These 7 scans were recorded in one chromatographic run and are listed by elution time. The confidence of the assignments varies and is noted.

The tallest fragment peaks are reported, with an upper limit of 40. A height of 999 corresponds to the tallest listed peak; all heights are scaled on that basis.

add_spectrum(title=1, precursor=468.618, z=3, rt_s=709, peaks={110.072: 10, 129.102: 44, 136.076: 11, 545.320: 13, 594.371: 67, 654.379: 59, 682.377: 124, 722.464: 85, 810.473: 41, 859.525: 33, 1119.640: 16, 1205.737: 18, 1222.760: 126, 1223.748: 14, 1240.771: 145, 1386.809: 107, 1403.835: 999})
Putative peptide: RKPYHKKRKY
Conf.: 99%
Lower-ranked matches: n/a
Monoisotopic mass: 1402.8310 Da
Protein's organism: Homo sapiens
Measured neutral mass: 1402.832 Da
Interpreted peaks: 1403.835 precursor; 1222.760 b9; 682.377 b5; 722.464 y5; 594.371 y4; 654.379 a5; 810.473 b6; 859.525 y6; 1205.737 b9-NH3; 1119.640 y8; 545.320 b4; 136.076 immonium Y; 110.072 immonium H

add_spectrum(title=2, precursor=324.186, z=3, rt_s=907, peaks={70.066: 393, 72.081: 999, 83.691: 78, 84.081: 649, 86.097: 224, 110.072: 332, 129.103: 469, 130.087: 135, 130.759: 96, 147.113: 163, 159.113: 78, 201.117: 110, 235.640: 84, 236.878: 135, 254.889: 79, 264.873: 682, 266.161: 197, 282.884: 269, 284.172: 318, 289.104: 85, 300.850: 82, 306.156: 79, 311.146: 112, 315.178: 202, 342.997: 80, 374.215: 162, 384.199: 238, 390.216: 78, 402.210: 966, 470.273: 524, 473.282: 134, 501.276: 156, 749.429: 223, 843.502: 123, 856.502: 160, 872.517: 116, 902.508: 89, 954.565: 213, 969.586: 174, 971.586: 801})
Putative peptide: RTGSVSVHK
Conf.: 99%
Lower-ranked matches: n/a
Monoisotopic mass: 969.5356 Da
Protein's organism: Homo sapiens
Measured neutral mass: 969.536 Da
Interpreted peaks: 72.081 immonium V; 402.210 b4; 84.081 immonium K-NH3; 470.273 y4; 129.103 y1-H2O; 110.072 immonium H; 284.172 y2; 384.199 b4-H2O; 315.178 b3; 266.161 y2-H2O; 147.113 y1; 374.215 a4; 501.276 b5; 130.087 y1-NH3; 473.282 a5; 235.640 y4^2

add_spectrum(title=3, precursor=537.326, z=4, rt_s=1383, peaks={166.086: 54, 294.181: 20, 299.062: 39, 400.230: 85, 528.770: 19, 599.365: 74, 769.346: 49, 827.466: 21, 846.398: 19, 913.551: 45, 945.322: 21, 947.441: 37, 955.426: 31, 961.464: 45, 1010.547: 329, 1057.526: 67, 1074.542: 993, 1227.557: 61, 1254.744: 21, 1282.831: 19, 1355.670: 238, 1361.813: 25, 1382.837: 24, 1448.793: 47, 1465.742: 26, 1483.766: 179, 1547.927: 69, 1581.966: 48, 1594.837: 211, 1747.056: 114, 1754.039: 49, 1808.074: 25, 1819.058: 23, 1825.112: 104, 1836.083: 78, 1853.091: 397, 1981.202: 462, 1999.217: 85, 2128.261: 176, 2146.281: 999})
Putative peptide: RKDAKSVKIKKNKDNVKF
Conf.: 90%
Lower-ranked matches: n/a
Monoisotopic mass: 2145.2746 Da
Protein's organism: Homo sapiens
Measured neutral mass: 2145.275 Da
Interpreted peaks: 2146.281 precursor; 1981.202 b17; 1747.056 y15; 400.230 b3; 1836.083 b16-NH3; 599.365 b5; 1547.927 y13; 166.086 y1; 1754.039 b15; 913.551 b8; 294.181 y2; 1282.831 b11

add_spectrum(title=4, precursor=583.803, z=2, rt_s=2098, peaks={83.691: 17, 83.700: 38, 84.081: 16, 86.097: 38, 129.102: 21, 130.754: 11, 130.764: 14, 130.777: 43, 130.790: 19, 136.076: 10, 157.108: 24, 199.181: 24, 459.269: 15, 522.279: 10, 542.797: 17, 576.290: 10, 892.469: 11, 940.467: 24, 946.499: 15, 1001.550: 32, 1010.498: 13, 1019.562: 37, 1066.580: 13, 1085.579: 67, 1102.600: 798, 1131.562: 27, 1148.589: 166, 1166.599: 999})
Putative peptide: RPFERTITM(+15.99)
Conf.: 90%
Lower-ranked matches: n/a
Monoisotopic mass: 1165.5914 Da
Protein's organism: Homo sapiens
Measured neutral mass: 1165.591 Da
Interpreted peaks: 1166.599 precursor; 86.097 immonium L/I; 1001.550 b8; 946.499 y8-CH4SO; 1010.498 y8

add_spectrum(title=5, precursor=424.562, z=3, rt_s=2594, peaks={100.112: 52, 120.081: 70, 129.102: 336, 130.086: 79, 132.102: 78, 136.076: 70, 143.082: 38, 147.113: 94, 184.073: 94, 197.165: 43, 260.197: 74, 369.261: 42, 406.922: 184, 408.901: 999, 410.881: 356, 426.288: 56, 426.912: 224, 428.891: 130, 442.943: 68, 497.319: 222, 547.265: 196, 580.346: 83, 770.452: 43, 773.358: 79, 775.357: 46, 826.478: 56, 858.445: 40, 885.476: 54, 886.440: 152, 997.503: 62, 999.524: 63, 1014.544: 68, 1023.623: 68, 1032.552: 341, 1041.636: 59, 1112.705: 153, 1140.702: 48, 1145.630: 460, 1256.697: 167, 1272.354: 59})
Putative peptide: RVIQPMGMSPR
Conf.: 90%
Lower-ranked matches: n/a
Monoisotopic mass: 1270.6638 Da
Protein's organism: Homo sapiens
Measured neutral mass: 1270.664 Da
Interpreted peaks: 497.319 b4; 547.265 y5; 120.081 b2-NH3^2; 775.357 y7; 369.261 b3

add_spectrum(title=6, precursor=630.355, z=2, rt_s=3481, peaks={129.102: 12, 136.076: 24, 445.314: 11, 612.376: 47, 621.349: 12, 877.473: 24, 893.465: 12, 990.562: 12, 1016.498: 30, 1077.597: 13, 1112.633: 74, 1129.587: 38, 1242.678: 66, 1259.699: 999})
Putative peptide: IPRSFRHLSF
Conf.: 60%
Lower-ranked matches: n/a
Measured neutral mass: 1258.695 Da
Interpreted peaks: 1259.699 precursor; 1129.587 y9-NH3; 877.473 b7-NH3; 1077.597 b9-NH3; 990.562 b8-NH3; 621.349 precursor-H2O^2; 893.465 y7

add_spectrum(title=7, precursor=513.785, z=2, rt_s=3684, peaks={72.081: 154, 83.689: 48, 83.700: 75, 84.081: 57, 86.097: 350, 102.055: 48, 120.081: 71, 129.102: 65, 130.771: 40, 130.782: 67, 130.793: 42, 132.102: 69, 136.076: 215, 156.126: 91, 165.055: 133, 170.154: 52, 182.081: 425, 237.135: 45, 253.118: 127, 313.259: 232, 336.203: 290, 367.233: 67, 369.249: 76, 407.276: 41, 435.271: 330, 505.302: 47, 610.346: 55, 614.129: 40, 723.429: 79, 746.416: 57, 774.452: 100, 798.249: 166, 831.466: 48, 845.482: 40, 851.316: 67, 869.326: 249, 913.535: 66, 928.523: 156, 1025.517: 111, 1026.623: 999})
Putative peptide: VVHVPLEAY
Conf.: 99%
Lower-ranked matches: n/a
Monoisotopic mass: 1025.5546 Da
Protein's organism: Homo sapiens
Measured neutral mass: 1025.555 Da
Interpreted peaks: 182.081 y1; 86.097 immonium L/I; 435.271 b4; 336.203 b3; 136.076 immonium Y; 72.081 immonium V; 253.118 y2; 774.452 b7; 102.055 immonium E; 407.276 a4; 845.482 b8

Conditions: Source species: Homo sapiens. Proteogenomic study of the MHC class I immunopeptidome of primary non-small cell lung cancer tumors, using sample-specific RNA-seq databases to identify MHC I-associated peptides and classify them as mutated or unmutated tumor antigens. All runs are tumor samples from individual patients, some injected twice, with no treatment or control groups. The sample: material: lung tumor tissue; clinical group: non-small cell lung carcinoma; extract: MHC class I immunoprecipitation (W6/32), eluted peptides. No protease digestion was performed before the peptides were measured. These spectra were measured on orbitrap.